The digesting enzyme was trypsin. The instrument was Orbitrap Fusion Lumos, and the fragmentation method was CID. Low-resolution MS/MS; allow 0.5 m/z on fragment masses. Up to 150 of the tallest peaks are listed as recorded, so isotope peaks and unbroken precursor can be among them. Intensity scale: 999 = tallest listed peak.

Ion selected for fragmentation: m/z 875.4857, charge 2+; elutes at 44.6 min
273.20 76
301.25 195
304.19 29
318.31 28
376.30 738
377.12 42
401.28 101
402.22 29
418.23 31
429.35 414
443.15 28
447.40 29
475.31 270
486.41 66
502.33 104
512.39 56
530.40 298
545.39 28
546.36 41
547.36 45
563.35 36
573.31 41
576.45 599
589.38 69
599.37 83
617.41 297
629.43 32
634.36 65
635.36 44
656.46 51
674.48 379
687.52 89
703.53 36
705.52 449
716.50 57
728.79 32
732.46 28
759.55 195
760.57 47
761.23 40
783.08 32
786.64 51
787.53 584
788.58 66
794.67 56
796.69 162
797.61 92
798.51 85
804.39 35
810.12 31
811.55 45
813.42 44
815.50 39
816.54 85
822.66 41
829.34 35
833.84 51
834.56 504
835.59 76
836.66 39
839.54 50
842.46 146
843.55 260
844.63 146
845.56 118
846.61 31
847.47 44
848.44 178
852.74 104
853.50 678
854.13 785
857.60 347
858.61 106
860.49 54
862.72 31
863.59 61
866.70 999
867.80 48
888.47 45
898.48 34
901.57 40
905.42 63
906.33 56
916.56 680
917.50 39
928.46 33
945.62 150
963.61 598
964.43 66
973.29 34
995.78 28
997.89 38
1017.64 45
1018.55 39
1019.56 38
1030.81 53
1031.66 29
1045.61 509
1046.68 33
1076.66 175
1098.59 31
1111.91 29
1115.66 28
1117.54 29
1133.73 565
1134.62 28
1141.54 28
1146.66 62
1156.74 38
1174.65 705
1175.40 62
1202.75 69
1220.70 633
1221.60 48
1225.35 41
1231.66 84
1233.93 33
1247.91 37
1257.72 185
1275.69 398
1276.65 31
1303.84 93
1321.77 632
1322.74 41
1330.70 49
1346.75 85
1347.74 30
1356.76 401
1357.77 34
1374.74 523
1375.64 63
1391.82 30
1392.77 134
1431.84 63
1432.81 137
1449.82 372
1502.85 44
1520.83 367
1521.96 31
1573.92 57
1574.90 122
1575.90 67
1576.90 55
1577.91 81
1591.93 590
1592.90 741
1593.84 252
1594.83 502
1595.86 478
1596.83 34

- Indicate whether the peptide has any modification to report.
  Yes, modified as follows: a TMT 6/10/11-plex tag on the N-terminus and a TMT 6/10/11-plex tag on K12.

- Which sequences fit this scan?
  [TMT6plex]-AQTSGIEEETVK[TMT6plex]
Confidence in the match: 99%

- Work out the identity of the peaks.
  273.20: a(1), 301.25: b(1), 376.30: y(1), 377.12: y(1) iso1, 401.28: a(2), 429.35: b(2), 475.31: y(2), 502.33: a(3), 512.39: b(3)-H2O, 530.40: b(3), 576.45: y(3), 589.38: a(4), 599.37: b(4)-H2O, 617.41: b(4), 656.46: b(5)-H2O, 674.48: b(5), 687.52: y(4)-H2O, 705.52: y(4), 759.55: a(6), 787.53: b(6), 788.58: b(6) iso1, 816.54: y(5)-H2O, 834.56: y(5), 835.59: y(5) iso1, 866.70: precursor-H2O(2+), 898.48: b(7)-H2O, 916.56: b(7), 917.50: b(7) iso1, 945.62: y(6)-H2O, 963.61: y(6), 964.43: y(6) iso1, 1017.64: a(8), 1045.61: b(8), 1046.68: b(8) iso1, 1076.66: y(7), 1115.66: y(8)-H2O, 1133.73: y(8), 1134.62: y(8) iso1, 1146.66: a(9), 1174.65: b(9), 1202.75: y(9)-H2O, 1220.70: y(9), 1221.60: y(9) iso1, 1257.72: b(10)-H2O, 1275.69: b(10), 1276.65: b(10) iso1, 1303.84: y(10)-H2O, 1321.77: y(10), 1322.74: y(10) iso1, 1346.75: a(11), 1356.76: b(11)-H2O, 1374.74: b(11), 1375.64: b(11) iso1, 1431.84: y(11)-H2O, 1432.81: y(11)-NH3, 1449.82: y(11)

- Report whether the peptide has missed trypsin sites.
  There are none.

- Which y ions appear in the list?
  y1, y2, y3, y4, y5, y6, y7, y8, y9, y10 and y11.

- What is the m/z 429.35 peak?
  The signal at m/z 429.35 corresponds to b(2), namely the first 2 residues (AQ), charge 1+.

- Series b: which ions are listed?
  b1, b2, b3, b4, b5, b6, b7, b8, b9, b10 and b11.